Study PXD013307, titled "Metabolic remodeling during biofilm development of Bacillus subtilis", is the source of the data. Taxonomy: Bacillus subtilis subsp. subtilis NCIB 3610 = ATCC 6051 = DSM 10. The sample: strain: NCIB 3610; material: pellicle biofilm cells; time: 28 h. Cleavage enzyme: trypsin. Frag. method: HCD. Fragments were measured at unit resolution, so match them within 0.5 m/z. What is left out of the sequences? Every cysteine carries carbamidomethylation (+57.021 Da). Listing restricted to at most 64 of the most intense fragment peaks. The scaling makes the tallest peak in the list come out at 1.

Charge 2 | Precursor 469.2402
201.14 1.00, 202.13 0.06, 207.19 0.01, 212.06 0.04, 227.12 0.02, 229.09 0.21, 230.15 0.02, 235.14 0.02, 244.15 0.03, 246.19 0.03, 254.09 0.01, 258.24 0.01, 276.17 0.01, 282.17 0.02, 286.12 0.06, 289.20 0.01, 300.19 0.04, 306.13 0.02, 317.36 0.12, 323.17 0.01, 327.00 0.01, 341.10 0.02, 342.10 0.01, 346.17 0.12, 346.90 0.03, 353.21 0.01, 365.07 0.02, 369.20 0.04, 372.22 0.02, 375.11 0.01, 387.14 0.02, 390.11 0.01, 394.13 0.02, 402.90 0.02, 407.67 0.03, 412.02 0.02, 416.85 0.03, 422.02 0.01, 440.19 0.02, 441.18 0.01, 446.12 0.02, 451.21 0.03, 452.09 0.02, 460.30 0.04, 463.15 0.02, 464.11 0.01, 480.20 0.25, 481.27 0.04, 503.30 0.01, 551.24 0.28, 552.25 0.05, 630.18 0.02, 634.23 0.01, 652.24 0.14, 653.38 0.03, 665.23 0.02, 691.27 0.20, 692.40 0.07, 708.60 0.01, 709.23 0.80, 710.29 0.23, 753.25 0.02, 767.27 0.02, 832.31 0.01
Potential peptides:
1. DLGTAYAAR - confident
PTMs: none | Elemental formula: C40H64N12O14 | Precursor error: -0.7 ppm | Matched intensity: 81% | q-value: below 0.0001 | Source protein: Dimodular nonribosomal peptide synthase (dhbF, P45745) | Residues: 1193-1201 | Taxon: Bacillus subtilis | Measured neutral mass: 936.466 Da
Peak assignments:
  201.14 a2+
  709.23 y7+
  551.24 y5+
  480.20 y4+
  710.29 y7+ isotope
  229.09 b2+
  691.27 y7-H2O+
  652.24 y6+
  317.36 y3+
  346.17 y7-H2O++
  286.12 b3+
  552.25 y5+ isotope
  460.30 precursor-H2O++
  300.19 y3-NH3+
  481.27 y4+ isotope
  369.20 b4-H2O+
  246.19 y2+
  653.38 y6+ isotope
  387.14 b4+
  463.15 y4-NH3+
  440.19 b5-H2O+